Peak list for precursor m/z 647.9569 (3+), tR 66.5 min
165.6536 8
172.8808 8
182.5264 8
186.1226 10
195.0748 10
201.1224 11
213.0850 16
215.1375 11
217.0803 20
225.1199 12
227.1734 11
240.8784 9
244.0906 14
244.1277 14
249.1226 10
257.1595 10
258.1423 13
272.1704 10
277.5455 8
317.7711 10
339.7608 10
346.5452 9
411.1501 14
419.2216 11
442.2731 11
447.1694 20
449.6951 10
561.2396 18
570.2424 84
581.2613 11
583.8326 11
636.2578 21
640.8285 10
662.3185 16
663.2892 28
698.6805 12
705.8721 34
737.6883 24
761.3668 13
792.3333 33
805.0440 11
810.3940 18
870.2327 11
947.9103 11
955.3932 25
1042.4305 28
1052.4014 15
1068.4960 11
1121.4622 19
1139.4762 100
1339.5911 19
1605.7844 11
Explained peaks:
419.2216,y4
663.2892,y6 +ED
792.3333,y7 +E
955.3932,y8 +Y
1042.4305,y9 +S
1139.4762,y10 +P
570.2424,y10²⁺
1339.5911,y12 +SL
447.1694,b4
1121.4622,y10-H2O
561.2396,y10-H2O²⁺
213.0850,b2-H2O
201.1224,int. SL
217.0803,int. TD
244.0906,int. DQ
244.1277,int. GVS
258.1423,int. TGV
Suggested sequence: (ac)-STDTGVSLPSYEEDQGSK
Probability correct: 0.90
PTMs: acetylation on the N-terminus; Monoisotopic mass: 1940.8487 Da; Bond coverage: 8 of 17; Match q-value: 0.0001; Protein: HIG1 domain family member 1A, mitochondrial (HIGD1A, Q9Y241); Measured neutral mass: 1940.849 Da; Order taken from the database: S1-T4, G5-V6, S7-L8, E13-D14, Q15-K18

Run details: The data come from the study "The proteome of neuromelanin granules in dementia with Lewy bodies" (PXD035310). Taxon: Homo sapiens. The proteins were cleaved with trypsin. Run on Orbitrap Fusion Lumos, fragmented with HCD.